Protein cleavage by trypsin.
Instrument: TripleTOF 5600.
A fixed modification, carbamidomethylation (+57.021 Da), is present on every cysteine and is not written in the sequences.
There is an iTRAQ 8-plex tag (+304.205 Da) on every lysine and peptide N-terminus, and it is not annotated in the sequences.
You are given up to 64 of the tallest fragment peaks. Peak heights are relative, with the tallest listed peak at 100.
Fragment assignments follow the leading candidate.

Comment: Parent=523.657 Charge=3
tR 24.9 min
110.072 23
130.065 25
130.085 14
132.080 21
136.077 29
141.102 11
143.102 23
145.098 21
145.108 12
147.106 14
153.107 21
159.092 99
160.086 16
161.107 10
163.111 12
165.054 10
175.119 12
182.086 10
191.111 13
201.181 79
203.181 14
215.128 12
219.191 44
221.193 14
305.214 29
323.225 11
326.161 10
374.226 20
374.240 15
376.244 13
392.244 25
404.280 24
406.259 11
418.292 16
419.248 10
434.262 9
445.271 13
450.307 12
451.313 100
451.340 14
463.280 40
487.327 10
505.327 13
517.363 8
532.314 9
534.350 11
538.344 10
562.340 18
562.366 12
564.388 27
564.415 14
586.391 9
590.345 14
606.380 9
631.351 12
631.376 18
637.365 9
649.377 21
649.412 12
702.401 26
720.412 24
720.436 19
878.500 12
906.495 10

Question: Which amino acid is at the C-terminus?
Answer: Residue: lysine (K).

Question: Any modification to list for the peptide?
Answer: No, none to report.

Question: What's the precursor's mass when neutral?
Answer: It is 1567.949 Da, since (m/z − 1.00728) × 3 gives that value.

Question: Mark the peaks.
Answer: 451.313 y1, 564.388 y2, 392.244 b1, 463.280 b2, 562.340 b3, 649.377 b4, 720.412 b5, 906.495 b6, 445.271 b2-H2O, 631.376 b4-H2O, 702.401 b5-H2O, 534.350 a3, 878.500 a6, 159.092 imm(W)

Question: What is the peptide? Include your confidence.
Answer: SAVSAWVIK
Match probability: 0.99

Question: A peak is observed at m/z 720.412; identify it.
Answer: That's b5 at m/z 720.412, in other words the first 5 residues (SAVSA), charge 1+.

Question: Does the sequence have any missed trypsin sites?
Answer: It has none.

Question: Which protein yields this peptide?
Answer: Calcium-transporting ATPase (Ahy_A03g015502, A0A445E0J4), residues 25 to 33; number of other genes with the same peptide: 1.